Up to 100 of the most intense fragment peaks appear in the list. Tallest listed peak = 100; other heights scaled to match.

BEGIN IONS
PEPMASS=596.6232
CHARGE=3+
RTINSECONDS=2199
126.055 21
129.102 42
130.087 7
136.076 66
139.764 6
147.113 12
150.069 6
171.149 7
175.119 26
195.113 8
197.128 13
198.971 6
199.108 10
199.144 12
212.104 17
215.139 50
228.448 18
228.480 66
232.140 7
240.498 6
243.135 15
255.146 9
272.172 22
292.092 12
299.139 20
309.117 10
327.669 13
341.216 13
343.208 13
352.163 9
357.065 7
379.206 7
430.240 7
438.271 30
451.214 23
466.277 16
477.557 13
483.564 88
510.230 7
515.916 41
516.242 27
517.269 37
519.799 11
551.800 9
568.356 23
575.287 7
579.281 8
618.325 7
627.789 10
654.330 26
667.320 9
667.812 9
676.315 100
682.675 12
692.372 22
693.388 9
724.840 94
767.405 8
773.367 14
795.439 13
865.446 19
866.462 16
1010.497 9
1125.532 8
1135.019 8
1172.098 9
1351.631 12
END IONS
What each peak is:
| m/z | ion |
|---|---|
| 175.119 | y(1) |
| 272.172 | y(2) |
| 343.208 | y(3) |
| 430.240 | y(4) |
| 517.269 | y(5) |
| 654.330 | y(6) |
| 327.669 | y(6)^2 |
| 767.405 | y(7) |
| 1010.497 | y(9) |
| 1125.532 | y(10) |
| 627.789 | y(11)^2 |
| 1351.631 | y(12) |
| 676.315 | y(12)^2 |
| 724.840 | y(13)^2 |
| 483.564 | y(13)^3 |
| 773.367 | y(14)^2 |
| 515.916 | y(14)^3 |
| 243.135 | b(2) |
| 255.146 | y(2)-17 |
| 667.320 | y(12)-18^2 |
| 667.812 | y(12)-17^2 |
| 215.139 | a(2) |
| 379.206 | QLH internal |
Peptide: ELPPPEDDQLHSSAPR (prob. 0.99)
PTMs: none
Elemental formula: C76H118N22O28
Precursor error: -0.5 ppm
Intensity explained: 48%
Backbone bonds with an ion: 13 of 15
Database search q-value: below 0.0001
From protein: Exonuclease 3'-5' domain-containing protein 2 (EXD2, Q9NVH0)
Position in protein: 52-67
Protein's organism: Homo sapiens
Observed mass: 1786.848 Da
Residues whose order the peaks leave open: E1-L2, D8-Q9

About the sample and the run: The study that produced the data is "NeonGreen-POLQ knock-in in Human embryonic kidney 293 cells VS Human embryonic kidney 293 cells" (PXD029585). Sample from Homo sapiens. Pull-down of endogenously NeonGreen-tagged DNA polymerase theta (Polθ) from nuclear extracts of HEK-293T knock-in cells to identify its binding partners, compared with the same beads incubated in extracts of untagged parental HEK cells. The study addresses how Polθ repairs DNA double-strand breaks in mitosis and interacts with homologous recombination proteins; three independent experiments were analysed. Recorded for this sample: strain: HEK-293T; material: nuclear extract; extract: mNeonGreen-Trap immunoprecipitation. Digestion: trypsin. These are HCD spectra acquired on Orbitrap Exploris 480.